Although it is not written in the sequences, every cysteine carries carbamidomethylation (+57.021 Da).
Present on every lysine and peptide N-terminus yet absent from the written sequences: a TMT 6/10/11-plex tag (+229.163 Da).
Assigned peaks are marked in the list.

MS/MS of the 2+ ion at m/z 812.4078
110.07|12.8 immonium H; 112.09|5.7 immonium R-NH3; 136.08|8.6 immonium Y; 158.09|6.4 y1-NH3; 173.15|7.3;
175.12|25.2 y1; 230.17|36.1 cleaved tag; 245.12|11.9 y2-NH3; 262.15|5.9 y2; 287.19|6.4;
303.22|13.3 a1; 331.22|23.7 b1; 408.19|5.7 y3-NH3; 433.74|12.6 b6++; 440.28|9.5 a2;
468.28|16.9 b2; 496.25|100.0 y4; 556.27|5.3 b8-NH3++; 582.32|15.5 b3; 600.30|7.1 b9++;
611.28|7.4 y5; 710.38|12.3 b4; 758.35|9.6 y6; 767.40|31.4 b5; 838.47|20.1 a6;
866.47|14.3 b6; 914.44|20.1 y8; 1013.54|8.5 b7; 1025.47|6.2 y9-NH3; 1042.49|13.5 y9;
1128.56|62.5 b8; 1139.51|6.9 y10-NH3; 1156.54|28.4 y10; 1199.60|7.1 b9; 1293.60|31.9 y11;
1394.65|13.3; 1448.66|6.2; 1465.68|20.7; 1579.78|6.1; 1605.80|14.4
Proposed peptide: THNQGVFDAYSR - 0.99
Modifications: only the fixed ones; Elemental formula: C68[13C]4H107N20[15N]O22; Error: +0.4 ppm; Intensity explained: 89%; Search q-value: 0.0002; Protein's organism: Staphylococcus aureus

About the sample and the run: The biological material was derived from Staphylococcus aureus. Conditions of this sample: tmt mix: ticagrelor doses and temperatures (2D thermal proteome profiling). Proteolytic enzyme: trypsin. Source instrument: Q Exactive.